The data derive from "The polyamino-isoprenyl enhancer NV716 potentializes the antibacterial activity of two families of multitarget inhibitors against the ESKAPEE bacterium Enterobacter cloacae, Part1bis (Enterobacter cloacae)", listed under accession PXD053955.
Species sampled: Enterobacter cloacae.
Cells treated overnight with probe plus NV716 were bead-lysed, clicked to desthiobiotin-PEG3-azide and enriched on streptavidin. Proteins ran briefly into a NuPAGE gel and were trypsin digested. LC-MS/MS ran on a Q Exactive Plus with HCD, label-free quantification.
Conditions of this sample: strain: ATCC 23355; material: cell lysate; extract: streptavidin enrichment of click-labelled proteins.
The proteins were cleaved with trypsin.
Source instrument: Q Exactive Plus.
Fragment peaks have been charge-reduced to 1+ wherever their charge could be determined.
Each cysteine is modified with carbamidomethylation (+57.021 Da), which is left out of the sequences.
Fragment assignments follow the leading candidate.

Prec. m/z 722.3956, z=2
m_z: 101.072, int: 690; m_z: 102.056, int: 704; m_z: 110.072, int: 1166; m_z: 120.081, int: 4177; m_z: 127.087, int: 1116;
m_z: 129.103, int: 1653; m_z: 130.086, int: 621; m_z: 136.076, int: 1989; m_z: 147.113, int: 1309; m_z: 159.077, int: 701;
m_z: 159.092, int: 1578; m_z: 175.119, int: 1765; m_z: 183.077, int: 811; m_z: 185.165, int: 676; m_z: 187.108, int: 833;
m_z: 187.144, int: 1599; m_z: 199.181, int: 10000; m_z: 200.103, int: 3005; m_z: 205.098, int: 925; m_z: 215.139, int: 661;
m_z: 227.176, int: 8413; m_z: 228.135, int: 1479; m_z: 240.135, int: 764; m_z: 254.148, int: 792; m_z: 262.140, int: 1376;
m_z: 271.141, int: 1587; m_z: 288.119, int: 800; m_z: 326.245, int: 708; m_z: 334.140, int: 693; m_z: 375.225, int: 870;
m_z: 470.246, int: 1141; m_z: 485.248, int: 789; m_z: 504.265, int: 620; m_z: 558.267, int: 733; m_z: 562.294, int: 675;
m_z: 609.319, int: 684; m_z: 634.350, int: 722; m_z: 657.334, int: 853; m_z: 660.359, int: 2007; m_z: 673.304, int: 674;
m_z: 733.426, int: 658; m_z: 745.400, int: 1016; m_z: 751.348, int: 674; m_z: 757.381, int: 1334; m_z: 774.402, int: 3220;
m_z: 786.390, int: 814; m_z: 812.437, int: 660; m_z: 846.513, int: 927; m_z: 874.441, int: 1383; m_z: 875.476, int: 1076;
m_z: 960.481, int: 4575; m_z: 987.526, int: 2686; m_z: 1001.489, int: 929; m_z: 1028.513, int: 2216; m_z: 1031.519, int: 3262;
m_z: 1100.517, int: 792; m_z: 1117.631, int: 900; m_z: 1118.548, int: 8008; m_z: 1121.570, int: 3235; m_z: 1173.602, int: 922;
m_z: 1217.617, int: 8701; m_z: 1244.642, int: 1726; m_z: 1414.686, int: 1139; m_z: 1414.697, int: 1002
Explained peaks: 147.113 -> y1 +K, 262.140 -> y2 +D, 375.225 -> y3 +L, 504.265 -> y4 +E, 660.359 -> y6 +VG, 774.402 -> y7 +N, 960.481 -> y8 +W, 1031.519 -> y9 +A, 1118.548 -> y10 +S, 1217.617 -> y11 +V, 609.319 -> y11++, 227.176 -> b2 +II, 326.245 -> b3 +V, 129.103 -> y1-H2O, 130.086 -> y1-NH3, 757.381 -> y7-NH3, 199.181 -> a2, 159.077 -> internal SA, 187.108 -> internal VS, 271.141 -> internal NVG, 102.056 -> imm E, 159.092 -> imm W
Candidate: IIVSAWNVGELDK
Confidence: 0.99
Competing matches: n/a
PTMs: none
Precursor mass error: -0.2 ppm
Intensity explained: 55%
Bond coverage: 10 of 12
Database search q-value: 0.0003
Protein: Thymidylate synthase (thyA, A0ABD0BTV1)
Species: Enterobacter cloacae
Residues whose order the peaks leave open: V8-G9